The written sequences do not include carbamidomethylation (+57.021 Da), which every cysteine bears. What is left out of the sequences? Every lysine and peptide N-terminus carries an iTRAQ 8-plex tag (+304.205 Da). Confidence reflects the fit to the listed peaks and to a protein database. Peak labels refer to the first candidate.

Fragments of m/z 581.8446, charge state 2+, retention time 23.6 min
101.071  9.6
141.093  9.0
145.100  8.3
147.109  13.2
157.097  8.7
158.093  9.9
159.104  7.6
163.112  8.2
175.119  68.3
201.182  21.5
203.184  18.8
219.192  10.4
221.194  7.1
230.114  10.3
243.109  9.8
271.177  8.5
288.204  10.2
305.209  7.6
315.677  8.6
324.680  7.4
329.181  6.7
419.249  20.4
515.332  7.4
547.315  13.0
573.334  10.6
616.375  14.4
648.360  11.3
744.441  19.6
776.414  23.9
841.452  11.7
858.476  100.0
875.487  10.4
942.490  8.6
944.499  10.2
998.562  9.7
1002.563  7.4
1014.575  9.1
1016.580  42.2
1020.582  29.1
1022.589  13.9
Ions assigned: 175.119 -> y1; 288.204 -> y2; 515.332 -> y4; 616.375 -> y5; 744.441 -> y6; 419.249 -> b1; 547.315 -> b2; 648.360 -> b3; 776.414 -> b4; 875.487 -> b5; 158.093 -> y1-NH3; 271.177 -> y2-NH3; 858.476 -> b5-NH3; 573.334 -> precursor-NH3++; 230.114 -> internal-QT; 329.181 -> internal-TQV; 101.071 -> imm(Q)
Possible identities:
#1 NQTQVLR, 99%
Mods: only the fixed ones | Chemical formula: C42[13C]7H87N16[15N]O15 | Monoisotopic mass: 1161.6773 Da | Explained intensity: 55% | Residues the ladder does not order: none

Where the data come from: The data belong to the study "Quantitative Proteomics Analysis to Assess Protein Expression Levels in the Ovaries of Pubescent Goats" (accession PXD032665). The biological material was derived from Capra hircus. Conditions of this sample: strain: Anhui white goat; material: ovary; itraq mix: prepubertal and pubertal ovaries. The proteins had been digested by trypsin. Instrument = Q Exactive HF.